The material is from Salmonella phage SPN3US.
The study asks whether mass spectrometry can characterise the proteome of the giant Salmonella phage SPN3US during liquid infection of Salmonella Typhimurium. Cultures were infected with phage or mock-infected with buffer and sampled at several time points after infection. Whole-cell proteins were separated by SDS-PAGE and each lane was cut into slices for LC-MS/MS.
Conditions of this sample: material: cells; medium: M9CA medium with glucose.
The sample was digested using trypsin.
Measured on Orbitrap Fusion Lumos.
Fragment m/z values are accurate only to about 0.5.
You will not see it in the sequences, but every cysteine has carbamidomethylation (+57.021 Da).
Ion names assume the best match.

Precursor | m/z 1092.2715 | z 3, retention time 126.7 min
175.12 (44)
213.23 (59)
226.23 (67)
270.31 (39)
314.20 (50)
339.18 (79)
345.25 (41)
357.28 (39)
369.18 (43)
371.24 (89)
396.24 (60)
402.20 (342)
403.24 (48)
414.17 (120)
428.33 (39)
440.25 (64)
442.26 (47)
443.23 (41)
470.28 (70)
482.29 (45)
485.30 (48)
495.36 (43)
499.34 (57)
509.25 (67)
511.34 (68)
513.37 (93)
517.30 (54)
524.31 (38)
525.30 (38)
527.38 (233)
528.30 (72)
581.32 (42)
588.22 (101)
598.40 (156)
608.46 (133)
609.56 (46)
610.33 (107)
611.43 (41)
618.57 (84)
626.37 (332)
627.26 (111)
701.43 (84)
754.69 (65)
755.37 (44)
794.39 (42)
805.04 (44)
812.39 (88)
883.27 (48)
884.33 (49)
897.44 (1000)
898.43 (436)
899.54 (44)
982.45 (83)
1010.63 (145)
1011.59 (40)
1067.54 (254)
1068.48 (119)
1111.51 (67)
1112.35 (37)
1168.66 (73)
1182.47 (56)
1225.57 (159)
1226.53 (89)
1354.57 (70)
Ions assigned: 175.12 is y1+ +R | 345.25 is y3+ +GI | 402.20 is y4+ +G | 517.30 is y5+ +D | 588.22 is y6+ +A | 701.43 is y7+ +I | 897.44 is y9+ +PV | 1010.63 is y10+ +I | 1067.54 is y11+ +G | 1168.66 is y12+ +T | 1225.57 is y13+ +G | 1354.57 is y14+ +E | 213.23 is b2+ +IV | 314.20 is b3+ +T | 371.24 is b4+ +G | 470.28 is b5+ +V | 527.38 is b6+ +G | 626.37 is b7+ +V | 618.57 is b13++ | 509.25 is b6-H2O+ | 608.46 is b7-H2O+ | 598.40 is a7+ | 403.24 is y4+ isotope | 528.30 is b6+ isotope | 609.56 is b7-H2O+ isotope | 627.26 is b7+ isotope | 898.43 is y9+ isotope | 1011.59 is y10+ isotope | 1068.48 is y11+ isotope | 1226.53 is y13+ isotope
First choice: IVTGVGVPQITAVSDAVEALEGTGIPVIADGGIR [secure]
Modified residues: none | Molecular formula: C144H244N38O48 | Theoretical neutral mass: 3273.7820 Da | Intensity explained: 71% | Residues whose order the peaks leave open: I1-V2, P8-V13, S14-L20, P26-V27, G32-I33